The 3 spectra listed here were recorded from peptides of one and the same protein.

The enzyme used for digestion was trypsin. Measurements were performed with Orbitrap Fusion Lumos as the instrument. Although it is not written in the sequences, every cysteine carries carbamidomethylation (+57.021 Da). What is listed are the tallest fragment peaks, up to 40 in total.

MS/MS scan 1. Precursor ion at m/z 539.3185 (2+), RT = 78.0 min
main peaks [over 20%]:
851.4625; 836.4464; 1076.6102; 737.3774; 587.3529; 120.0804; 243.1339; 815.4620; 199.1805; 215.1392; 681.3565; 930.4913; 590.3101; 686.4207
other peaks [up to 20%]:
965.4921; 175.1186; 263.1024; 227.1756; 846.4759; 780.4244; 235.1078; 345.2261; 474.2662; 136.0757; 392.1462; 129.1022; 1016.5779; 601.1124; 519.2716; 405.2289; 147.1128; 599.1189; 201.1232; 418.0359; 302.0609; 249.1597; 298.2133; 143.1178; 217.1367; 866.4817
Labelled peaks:
136.0757 imm. Y
175.1186 y1
199.1805 a2
227.1756 b2
298.2133 b3
474.2662 y8-NH3²⁺
681.3565 y5
780.4244 y6
851.4625 y7
Likeliest peptide: LIAVYELTR [0.99]

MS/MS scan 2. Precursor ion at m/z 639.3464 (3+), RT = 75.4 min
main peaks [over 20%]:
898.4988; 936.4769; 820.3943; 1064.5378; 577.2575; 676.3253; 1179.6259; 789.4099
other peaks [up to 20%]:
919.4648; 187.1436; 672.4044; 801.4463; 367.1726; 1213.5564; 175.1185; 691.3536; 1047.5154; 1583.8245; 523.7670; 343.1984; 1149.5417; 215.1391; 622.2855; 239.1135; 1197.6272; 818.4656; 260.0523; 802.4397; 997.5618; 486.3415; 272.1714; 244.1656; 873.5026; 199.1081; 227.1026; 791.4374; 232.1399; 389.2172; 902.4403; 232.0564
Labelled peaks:
175.1185 y1
199.1081 internal PE-CO
227.1026 internal PE
239.1135 b2
367.1726 b3
486.3415 y4
672.4044 y6
691.3536 b6
801.4463 y7
820.3943 b7
898.4988 y8
902.4403 b8-NH3
919.4648 b8
997.5618 y9
Likeliest peptide: THQPNLEVVPEGELVVR [0.99]
Probably co-isolated: TIQFLVSEEGR (2+), giving b2 215.1391, y2 232.1399, b3 343.1984, y5 577.2575, y6 676.3253, y7 789.4099, y8 936.4769, y9 1064.5378

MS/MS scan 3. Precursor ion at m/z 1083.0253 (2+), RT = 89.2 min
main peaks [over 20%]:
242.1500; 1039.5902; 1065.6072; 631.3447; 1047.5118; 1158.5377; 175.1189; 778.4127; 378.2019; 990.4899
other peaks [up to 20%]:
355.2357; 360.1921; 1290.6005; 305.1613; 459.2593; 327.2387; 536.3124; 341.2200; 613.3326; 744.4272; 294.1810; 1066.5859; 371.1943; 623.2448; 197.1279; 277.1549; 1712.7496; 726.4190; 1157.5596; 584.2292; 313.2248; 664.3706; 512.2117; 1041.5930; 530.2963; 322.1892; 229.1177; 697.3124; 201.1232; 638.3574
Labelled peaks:
242.1500 b3
277.1549 y2-NH3
294.1810 y2
327.2387 a4
355.2357 b4
371.1943 internal QEL
536.3124 y4
584.2292 internal PDNQE
664.3706 y5
778.4127 y6
990.4899 b9
1047.5118 y9
1157.5596 b11-H2O
1158.5377 b11-NH3
1290.6005 y11
Likeliest peptide: GALIVEEYDQGPDNQELFK [0.99]

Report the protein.
Phosphodiesterase (g.31097, A0A1B6GPX3, Cuerna arida).

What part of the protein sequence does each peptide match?
LIAVYELTR (227-235), GALIVEEYDQGPDNQELFK (325-343), THQPNLEVVPEGELVVR (369-385).

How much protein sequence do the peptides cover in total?
Coverage: 45 of 791 residues, 6%.